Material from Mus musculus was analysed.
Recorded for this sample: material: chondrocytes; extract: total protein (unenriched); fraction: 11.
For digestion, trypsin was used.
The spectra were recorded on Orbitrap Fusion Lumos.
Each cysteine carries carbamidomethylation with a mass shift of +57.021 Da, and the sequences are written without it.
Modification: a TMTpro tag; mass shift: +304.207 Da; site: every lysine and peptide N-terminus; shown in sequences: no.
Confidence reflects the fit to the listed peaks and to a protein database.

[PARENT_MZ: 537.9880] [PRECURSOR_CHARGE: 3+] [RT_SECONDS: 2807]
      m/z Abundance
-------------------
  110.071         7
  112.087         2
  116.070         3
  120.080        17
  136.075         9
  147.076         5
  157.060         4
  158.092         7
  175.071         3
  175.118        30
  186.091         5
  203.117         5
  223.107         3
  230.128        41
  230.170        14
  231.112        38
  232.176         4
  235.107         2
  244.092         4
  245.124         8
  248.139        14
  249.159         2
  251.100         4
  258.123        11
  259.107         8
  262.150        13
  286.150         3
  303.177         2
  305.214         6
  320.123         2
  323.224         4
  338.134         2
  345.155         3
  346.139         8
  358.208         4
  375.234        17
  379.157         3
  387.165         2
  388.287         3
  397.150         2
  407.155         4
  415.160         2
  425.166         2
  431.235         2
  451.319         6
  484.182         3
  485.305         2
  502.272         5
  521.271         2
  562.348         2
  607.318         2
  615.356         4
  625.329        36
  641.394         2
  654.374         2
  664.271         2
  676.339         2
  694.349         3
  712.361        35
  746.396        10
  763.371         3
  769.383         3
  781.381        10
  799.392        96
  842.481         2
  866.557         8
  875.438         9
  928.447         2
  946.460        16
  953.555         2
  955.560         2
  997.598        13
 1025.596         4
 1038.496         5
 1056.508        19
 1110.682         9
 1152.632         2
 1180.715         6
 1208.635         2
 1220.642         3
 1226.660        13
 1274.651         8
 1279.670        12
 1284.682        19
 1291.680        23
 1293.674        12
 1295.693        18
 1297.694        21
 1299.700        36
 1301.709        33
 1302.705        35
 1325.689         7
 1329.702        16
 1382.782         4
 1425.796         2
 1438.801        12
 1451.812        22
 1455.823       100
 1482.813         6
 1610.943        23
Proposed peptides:
1. KEMIAQQR 0.90
Molecular formula: C57[13C]14H124N16[15N]4O19S
Error: -0.1 ppm
Intensity explained: 10%
Cleavages seen: 7 of 7
Measured neutral mass: 1610.942 Da
Residues whose order the peaks leave open: none
Ion assignments: immonium R-NH3 at 112.087, y1-NH3 at 158.092, y1 at 175.118, y2-NH3 at 286.150, y2 at 303.177, whole tag at 305.214, y3 at 431.235, y4 at 502.272, y5 at 615.356, y6 at 746.396, b2 at 866.557, y7 at 875.438, b3 at 997.598, b4 at 1110.682